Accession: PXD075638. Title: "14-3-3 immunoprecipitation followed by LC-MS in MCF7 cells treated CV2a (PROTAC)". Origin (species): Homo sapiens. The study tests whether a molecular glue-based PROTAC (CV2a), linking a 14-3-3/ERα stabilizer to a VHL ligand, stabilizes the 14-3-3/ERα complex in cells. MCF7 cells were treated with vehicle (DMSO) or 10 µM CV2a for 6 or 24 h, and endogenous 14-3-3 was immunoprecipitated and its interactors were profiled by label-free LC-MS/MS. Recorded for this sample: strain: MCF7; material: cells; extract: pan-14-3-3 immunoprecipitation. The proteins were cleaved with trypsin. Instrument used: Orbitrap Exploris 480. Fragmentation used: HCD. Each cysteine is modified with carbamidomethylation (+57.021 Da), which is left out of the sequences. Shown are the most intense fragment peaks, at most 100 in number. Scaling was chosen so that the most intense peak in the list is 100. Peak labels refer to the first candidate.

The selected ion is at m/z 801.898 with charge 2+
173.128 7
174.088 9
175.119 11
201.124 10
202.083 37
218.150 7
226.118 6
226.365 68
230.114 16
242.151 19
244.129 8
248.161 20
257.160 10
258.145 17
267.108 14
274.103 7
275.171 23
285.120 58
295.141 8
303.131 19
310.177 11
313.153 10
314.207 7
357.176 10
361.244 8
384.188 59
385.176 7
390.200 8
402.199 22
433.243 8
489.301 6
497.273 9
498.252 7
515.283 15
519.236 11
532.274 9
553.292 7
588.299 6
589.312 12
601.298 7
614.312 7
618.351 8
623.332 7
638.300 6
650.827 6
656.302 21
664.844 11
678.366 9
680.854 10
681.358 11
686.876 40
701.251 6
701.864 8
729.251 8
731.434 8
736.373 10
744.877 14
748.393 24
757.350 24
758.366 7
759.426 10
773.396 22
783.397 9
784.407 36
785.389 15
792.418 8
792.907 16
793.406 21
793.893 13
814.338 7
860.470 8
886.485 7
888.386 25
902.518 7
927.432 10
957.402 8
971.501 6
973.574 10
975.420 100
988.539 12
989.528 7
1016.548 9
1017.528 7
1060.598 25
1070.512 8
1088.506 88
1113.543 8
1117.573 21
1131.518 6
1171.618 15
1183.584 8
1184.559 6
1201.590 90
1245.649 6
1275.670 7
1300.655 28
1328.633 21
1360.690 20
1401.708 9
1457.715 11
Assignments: internal TV-CO (173.128), a2 (174.088), internal TV (201.124), b2 (202.083), y2-H2O (257.160), y2-NH3 (258.145), internal HE (267.108), y2 (275.171), b3-H2O (285.120), b3 (303.131), internal TVL (314.207), b4-H2O (384.188), b4-NH3 (385.176), y3 (390.200), b4 (402.199), b5-H2O (497.273), b5-NH3 (498.252), b5 (515.283), y4 (519.236), y10^2+ (601.298), y11^2+ (650.827), y5 (656.302), y13^2+ (744.877), y6 (757.350), y7 (888.386), y8-H2O (957.402), y8 (975.420), y9 (1088.506), y10-H2O (1183.584), y10-NH3 (1184.559), y10 (1201.590), y11 (1300.655), y12 (1401.708)
Peptide: NSTVLLSMTHEDQK (0.99)
Modified residues: none; Chemical formula: C66H111N19O25S; Theoretical neutral mass: 1601.7719 Da; Share of listed intensity explained: 49%; Backbone bonds with an ion: 12 of 13; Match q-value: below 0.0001; Protein: Rho guanine nucleotide exchange factor 5 (ARHGEF5, Q12774); Organism: Homo sapiens; Residues whose order the peaks leave open: Q13-K14